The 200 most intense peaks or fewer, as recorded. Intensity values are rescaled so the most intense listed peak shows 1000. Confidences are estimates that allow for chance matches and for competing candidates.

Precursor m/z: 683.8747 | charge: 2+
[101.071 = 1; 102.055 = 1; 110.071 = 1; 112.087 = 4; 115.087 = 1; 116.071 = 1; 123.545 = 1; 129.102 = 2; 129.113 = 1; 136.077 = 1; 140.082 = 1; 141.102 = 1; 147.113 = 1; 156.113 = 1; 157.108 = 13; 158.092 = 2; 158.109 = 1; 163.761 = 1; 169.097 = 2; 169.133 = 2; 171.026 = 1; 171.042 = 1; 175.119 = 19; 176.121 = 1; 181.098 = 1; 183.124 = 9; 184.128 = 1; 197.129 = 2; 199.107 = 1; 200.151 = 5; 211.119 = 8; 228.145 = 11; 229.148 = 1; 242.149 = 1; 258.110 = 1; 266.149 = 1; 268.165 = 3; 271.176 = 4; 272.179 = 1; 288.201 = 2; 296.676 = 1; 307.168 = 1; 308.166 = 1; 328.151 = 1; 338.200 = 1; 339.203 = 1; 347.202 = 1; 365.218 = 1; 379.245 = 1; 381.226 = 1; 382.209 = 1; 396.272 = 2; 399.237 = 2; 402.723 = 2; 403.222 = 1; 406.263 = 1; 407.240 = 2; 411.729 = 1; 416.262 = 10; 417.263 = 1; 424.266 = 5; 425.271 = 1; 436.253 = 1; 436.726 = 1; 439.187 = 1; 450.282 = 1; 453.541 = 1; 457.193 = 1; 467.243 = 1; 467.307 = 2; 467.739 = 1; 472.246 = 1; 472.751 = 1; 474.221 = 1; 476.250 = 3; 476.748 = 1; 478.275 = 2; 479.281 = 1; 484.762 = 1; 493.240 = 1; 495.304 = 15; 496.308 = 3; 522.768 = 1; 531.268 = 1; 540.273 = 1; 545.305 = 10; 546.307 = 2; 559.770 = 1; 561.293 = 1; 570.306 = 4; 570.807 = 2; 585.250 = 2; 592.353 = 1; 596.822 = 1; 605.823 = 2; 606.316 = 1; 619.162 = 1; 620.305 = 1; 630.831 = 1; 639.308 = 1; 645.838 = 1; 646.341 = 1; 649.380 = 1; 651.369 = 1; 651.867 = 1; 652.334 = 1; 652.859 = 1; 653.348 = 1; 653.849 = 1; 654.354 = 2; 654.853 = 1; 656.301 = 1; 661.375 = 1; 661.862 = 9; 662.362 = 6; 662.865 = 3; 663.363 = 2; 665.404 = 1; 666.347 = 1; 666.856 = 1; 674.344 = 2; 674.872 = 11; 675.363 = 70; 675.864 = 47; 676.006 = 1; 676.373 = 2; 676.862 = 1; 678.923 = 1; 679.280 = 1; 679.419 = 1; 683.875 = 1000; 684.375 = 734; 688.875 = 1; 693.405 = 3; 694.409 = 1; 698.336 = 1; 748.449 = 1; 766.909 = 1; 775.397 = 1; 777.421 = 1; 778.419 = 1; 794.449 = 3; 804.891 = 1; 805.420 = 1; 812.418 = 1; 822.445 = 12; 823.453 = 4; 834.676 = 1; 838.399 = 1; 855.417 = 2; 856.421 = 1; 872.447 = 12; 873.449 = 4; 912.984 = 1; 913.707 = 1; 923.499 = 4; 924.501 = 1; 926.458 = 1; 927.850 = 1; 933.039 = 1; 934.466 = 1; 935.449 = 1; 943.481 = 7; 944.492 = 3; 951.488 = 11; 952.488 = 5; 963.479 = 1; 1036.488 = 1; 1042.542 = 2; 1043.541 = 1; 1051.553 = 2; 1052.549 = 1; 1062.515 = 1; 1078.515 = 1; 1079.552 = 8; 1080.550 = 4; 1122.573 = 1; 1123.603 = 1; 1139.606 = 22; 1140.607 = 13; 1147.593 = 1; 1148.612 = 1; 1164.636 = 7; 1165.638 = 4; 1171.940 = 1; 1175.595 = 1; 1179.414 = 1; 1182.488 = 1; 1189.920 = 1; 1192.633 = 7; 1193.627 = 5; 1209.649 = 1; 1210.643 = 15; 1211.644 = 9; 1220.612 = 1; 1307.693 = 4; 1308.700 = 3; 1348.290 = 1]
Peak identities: 101.071 imm Q, 102.055 imm E, 112.087 imm R-NH3, 129.113 a1+, 141.102 int AP-CO, 157.108 y1-H2O+, 158.092 y1-NH3+, 169.097 int AP, 169.133 int PV-CO, 175.119 y1+, 176.121 y1+ 13C, 181.098 int PT-H2O, 197.129 int PV, 199.107 int PT, 200.151 a2+, 211.119 b2-NH3+, 228.145 b2+, 229.148 b2+ 13C, 242.149 int QL, 258.110 int EQ, 268.165 int APV, 271.176 y2-NH3+, 272.179 y2-NH3+ 13C, 288.201 y2+, 328.151 int PTE, 338.200 b7-H2O++, 339.203 int APVA, 347.202 b7++, 365.218 int PVAP, 396.272 a4+, 399.237 y3-NH3+, 402.723 b8-H2O++, 403.222 b8-H2O++ 13C, 406.263 b4-H2O+, 407.240 b4-NH3+, 411.729 b8++, 416.262 y3+, 417.263 y3+ 13C, 424.266 b4+, 425.271 b4+ 13C, 436.726 y7++, 457.193 int PTEE, 467.243 b9-H2O++, 467.307 a5+, 472.246 y8++, 472.751 y8++ 13C, 476.250 b9++, 476.748 b9++ 13C, 478.275 b5-NH3+, 479.281 b5-NH3+ 13C, 495.304 b5+, 496.308 b5+ 13C, 531.268 b10-H2O++, 540.273 b10++, 545.305 y4+, 546.307 y4+ 13C, 561.293 y10-H2O++, 570.306 y10++, 570.807 y10++ 13C, 585.250 int PTEEQ, 592.353 b6+, 596.822 b11++, 605.823 y11++, 674.344 y5+, 674.872 precursor-H2O++, 675.363 precursor-NH3++, 675.864 precursor-NH3++ 13C, 683.875 precursor++, 684.375 precursor++ 13C, 693.405 b7+, 694.409 b7+ 13C, 698.336 int PTEEQL, 775.397 y6+, 794.449 a8+, 805.420 b8-NH3+, 822.445 b8+, 823.453 b8+ 13C, 855.417 y7-NH3+, 856.421 y7-NH3+ 13C, 872.447 y7+, 873.449 y7+ 13C, 923.499 a9+, 924.501 a9+ 13C, 926.458 y8-NH3+, 934.466 b9-NH3+, 943.481 y8+, 944.492 y8+ 13C, 951.488 b9+, 952.488 b9+ 13C, 1042.542 y9+, 1043.541 y9+ 13C, 1051.553 a10+, 1052.549 a10+ 13C, 1062.515 b10-NH3+, 1079.552 b10+, 1080.550 b10+ 13C, 1122.573 y10-NH3+, 1139.606 y10+, 1140.607 y10+ 13C, 1164.636 a11+, 1165.638 a11+ 13C, 1175.595 b11-NH3+, 1192.633 b11+, 1193.627 b11+ 13C, 1210.643 y11+, 1211.644 y11+ 13C
Call: RAPVAPTEEQLR, 0.99
PTMs: none; Molecular formula: C58H99N19O19; Monoisotopic mass: 1365.7365 Da; Precursor error: -1.2 ppm; Observed mass: 1365.735 Da

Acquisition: Sample details: run type: standard. Fragmentation type: HCD. These are synthetic peptides, not a digest.